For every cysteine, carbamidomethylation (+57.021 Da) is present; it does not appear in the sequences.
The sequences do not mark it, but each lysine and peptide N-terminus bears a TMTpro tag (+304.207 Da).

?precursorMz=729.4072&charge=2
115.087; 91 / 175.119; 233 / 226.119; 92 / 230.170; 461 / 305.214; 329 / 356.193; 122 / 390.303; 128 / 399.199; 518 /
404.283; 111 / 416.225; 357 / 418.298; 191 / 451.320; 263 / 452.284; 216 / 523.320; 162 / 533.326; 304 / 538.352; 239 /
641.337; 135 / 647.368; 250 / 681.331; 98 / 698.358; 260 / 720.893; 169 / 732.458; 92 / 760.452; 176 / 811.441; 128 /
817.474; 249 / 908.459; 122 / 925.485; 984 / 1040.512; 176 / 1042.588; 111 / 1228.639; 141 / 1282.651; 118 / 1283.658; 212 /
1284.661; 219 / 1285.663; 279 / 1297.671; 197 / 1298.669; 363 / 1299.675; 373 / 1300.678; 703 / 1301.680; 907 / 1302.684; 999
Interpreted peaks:
y1	175.119
y4	416.225
y6	641.337
y7	698.358
y8	811.441
y9	925.485
y10	1040.512
b1	418.298
b2	533.326
b3	647.368
b4	760.452
b5	817.474
b7	1042.588
y4-NH3	399.199
y7-NH3	681.331
y9-NH3	908.459
a1	390.303
a4	732.458
prec-NH3 2+	720.893
int. PQ	226.119
tag ion	305.214
Best hit: LDNLGPQPGSR (0.99)
Mods: only the fixed ones
Theoretical neutral mass: 1456.7959 Da
Matched intensity: 45%
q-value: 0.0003
Protein match: Large ribosomal subunit protein uL15c (RPL15, P25873)
Organism: Arabidopsis thaliana
Observed mass: 1456.800 Da
Order not shown by the fragments: P6-Q7, P8-S10

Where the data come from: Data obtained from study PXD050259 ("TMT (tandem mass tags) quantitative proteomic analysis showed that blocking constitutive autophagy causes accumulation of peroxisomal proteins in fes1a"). Species: Arabidopsis thaliana. Experimental condition: material: seedlings; medium: MS solid medium. Protease for the digest: trypsin. Measured on Q Exactive HF (HCD).